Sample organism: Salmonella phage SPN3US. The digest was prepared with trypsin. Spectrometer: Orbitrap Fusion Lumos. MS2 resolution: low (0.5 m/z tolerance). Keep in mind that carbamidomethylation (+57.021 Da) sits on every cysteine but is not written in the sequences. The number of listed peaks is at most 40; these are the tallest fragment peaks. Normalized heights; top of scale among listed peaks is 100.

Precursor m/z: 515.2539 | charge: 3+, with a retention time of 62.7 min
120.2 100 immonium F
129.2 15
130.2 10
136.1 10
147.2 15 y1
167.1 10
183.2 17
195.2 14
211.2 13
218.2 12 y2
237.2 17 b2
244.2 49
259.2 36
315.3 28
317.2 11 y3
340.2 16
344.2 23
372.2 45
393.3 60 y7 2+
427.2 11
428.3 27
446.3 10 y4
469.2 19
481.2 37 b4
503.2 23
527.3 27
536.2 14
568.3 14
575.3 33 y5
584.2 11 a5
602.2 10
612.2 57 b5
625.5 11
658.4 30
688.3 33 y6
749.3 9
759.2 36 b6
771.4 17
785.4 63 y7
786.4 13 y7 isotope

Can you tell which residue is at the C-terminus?
K, lysine.

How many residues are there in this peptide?
Number of residues: 13.

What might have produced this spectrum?
#1 VHDEMFPLEEVAK | high

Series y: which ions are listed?
y1, y2, y3, y4, y5, y6 and y7.

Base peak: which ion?
m/z 120.2 is labelled immonium F, which refers to the immonium ion of phenylalanine.

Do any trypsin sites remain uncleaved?
Missed sites: 0.

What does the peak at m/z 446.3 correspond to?
m/z 446.3 represents y4, namely the last 4 residues (EVAK), charge 1+.